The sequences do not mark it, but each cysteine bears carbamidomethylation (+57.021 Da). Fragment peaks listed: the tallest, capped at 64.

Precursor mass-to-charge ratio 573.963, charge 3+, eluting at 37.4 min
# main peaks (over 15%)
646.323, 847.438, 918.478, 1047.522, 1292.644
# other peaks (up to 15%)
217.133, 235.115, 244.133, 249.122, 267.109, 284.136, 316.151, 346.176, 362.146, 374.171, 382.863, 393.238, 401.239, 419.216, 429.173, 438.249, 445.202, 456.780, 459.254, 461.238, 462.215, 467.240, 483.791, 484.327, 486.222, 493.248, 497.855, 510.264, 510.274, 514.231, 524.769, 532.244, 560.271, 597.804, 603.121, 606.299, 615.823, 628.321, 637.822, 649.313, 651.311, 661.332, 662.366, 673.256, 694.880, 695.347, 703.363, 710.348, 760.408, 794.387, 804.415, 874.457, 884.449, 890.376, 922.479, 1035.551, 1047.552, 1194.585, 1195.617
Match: LSDLPFEASIHTYAR
Assignment confidence: 0.99
Modifications: none; Intensity explained: 42%; Bond coverage: 8 of 14; Protein match: TetR-family transcriptional regulator (CCNA_03072, A0A0H3CDV3); Organism: Caulobacter vibrioides
Assignments:
316.151	b3
374.171	internal PFE
510.264	y4
597.804	y10++
646.323	y11++
760.408	y6
847.438	y7
918.478	y8
1047.522	y9
1194.585	y10

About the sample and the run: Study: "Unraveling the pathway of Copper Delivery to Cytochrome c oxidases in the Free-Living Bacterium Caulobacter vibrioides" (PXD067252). Source species: Caulobacter vibrioides NA1000. Experimental condition: strain: NA1000; material: whole cells. The protease used was trypsin. The instrument used was timsTOF Pro.